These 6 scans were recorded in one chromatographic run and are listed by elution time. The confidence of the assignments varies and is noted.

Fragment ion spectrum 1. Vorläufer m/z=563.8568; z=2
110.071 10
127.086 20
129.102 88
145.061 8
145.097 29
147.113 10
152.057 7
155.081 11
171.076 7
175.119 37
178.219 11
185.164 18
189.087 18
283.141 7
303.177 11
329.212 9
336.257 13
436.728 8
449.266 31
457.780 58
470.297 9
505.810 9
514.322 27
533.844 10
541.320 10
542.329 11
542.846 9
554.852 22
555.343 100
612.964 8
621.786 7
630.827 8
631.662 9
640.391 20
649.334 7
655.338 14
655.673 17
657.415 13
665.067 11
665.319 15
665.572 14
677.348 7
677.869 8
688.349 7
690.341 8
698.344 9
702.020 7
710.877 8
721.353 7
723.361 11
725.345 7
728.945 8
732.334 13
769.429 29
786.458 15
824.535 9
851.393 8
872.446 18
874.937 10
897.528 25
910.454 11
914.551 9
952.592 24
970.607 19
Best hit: VLKEVVRQR - 0.95
Marked peaks: 175.119 = y(1), 185.164 = a(2), 303.177 = y(2), 329.212 = y(5)^2, 449.266 = y(7)-17^2, 457.780 = y(7)^2, 470.297 = b(4), 505.810 = y(8)-17^2, 514.322 = y(8)^2, 541.320 = y(4)-17, 554.852 = prec-18^2, 555.343 = prec-17^2, 640.391 = y(5)-17, 657.415 = y(5), 769.429 = y(6)-17, 786.458 = y(6), 824.535 = b(7), 897.528 = y(7)-17, 914.551 = y(7), 952.592 = b(8)

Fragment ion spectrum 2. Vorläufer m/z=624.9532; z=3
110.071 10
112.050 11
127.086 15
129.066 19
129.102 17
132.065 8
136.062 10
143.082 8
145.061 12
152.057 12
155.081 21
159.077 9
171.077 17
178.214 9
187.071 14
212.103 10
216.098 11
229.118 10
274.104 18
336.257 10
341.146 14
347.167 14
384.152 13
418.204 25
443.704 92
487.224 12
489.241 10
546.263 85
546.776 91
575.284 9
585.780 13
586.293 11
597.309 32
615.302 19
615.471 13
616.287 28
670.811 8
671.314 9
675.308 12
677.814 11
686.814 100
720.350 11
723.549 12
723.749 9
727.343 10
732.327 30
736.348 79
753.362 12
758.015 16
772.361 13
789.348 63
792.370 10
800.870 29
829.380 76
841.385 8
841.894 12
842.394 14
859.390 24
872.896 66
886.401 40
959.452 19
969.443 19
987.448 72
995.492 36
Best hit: no reliable match

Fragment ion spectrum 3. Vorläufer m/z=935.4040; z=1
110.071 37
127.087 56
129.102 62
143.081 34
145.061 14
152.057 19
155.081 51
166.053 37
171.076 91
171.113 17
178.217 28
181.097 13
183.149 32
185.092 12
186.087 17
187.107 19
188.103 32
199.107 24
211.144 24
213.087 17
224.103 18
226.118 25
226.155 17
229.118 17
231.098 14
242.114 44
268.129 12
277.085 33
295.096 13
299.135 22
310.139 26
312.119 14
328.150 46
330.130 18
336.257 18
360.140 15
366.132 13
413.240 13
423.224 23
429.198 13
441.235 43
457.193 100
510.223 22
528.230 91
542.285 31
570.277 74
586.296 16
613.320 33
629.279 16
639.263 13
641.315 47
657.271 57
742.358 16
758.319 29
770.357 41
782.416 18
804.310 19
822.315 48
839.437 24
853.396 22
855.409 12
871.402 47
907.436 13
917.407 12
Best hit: IPTEEAEM(ox) - 0.95
Marked peaks: 166.053 = y(1), 183.149 = a(2), 211.144 = b(2), 231.098 = y(2)-64, 277.085 = y(2)-18, 295.096 = y(2), 310.139 = int. PTE-18, 312.119 = int. EEA-18, 328.150 = int. PTE, 330.130 = int. EEA, 360.140 = int. TEE, 366.132 = y(3), 413.240 = a(4), 423.224 = b(4)-18, 441.235 = b(4), 457.193 = int. PTEE, 528.230 = int. PTEEA, 542.285 = a(5), 570.277 = b(5), 613.320 = a(6), 641.315 = b(6), 657.271 = int. PTEEAE, 742.358 = a(7), 758.319 = y(7)-64, 770.357 = b(7), 804.310 = y(7)-18, 822.315 = y(7), 871.402 = prec-64

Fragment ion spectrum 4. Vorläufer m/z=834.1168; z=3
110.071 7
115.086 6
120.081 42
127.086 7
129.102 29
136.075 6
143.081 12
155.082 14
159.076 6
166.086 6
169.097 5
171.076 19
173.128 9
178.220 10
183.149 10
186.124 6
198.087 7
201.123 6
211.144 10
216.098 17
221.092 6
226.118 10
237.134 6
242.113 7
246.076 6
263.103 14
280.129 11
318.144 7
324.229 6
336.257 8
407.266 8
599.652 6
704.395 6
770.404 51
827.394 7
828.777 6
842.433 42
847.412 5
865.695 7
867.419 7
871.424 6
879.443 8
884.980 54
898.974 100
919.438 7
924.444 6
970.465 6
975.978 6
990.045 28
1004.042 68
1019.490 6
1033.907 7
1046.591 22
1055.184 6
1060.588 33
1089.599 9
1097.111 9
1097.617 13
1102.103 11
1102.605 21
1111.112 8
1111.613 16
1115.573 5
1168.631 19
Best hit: unidentified

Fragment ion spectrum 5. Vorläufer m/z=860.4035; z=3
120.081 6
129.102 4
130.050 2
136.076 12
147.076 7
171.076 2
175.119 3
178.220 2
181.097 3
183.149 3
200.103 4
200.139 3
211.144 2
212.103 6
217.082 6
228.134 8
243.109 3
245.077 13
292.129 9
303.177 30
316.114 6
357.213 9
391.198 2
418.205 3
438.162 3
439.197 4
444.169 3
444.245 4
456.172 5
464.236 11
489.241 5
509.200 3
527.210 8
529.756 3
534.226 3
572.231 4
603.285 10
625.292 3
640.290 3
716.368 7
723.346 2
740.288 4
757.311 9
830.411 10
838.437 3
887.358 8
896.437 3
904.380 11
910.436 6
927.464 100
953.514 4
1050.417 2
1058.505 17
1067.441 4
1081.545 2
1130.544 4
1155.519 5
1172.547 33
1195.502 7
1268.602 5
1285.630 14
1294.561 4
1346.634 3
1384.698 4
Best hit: no reliable match

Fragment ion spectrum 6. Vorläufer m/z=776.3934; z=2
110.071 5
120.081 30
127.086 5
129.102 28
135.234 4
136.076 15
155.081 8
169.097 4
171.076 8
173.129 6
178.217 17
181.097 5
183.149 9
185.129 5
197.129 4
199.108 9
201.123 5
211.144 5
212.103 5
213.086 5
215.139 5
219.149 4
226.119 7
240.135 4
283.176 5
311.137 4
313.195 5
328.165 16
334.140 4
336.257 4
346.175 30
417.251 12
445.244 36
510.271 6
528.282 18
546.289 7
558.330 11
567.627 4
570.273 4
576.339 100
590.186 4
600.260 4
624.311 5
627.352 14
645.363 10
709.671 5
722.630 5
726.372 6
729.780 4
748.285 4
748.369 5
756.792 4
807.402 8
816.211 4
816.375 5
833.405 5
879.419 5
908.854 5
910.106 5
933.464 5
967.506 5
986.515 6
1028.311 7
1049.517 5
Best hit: no reliable match

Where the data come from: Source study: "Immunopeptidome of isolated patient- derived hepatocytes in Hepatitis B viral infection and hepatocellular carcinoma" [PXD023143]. The sample originates from Homo sapiens. The sample: extract: HLA-I bound peptides (immunoprecipitation). Protease digestion: not performed. Fragmentation by HCD; spectra measured on Orbitrap Fusion Lumos.